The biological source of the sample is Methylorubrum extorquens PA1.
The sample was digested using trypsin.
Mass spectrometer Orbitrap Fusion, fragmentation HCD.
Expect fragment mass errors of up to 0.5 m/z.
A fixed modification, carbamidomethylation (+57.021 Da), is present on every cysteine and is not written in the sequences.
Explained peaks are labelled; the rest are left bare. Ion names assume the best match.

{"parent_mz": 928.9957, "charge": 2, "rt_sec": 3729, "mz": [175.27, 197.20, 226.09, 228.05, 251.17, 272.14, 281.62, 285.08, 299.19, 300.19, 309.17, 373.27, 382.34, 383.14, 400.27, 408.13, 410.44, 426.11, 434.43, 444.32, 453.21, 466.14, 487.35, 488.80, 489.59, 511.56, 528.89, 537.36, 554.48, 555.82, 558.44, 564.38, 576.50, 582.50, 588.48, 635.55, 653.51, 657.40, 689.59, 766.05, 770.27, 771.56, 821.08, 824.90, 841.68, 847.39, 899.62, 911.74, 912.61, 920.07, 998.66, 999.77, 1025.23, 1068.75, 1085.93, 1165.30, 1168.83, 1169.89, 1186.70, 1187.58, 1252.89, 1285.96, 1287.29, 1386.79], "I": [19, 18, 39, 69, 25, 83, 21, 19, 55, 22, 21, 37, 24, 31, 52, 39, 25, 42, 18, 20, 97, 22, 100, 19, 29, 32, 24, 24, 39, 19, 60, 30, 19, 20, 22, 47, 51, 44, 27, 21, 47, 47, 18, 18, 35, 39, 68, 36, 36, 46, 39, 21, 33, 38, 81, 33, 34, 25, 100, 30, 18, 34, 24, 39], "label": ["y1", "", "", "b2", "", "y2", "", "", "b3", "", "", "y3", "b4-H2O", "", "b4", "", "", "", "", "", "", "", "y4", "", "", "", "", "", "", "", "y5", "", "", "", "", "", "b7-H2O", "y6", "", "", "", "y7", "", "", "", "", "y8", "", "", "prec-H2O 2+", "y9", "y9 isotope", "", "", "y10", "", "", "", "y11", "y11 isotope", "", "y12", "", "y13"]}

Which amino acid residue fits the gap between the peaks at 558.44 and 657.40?
Difference 98.96, in line with valine (V) (residue mass 99.07).

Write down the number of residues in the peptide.
It contains 18 residues.

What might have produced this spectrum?
NLATATVTSVQNVANTPR
Estimated confidence: near certain

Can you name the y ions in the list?
y1, y2, y3, y4, y5, y6, y7, y8, y9, y10, y11, y12 and y13.

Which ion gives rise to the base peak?
m/z 1186.70, ion y11, the last 11 residues (TSVQNVANTPR), charge 1+.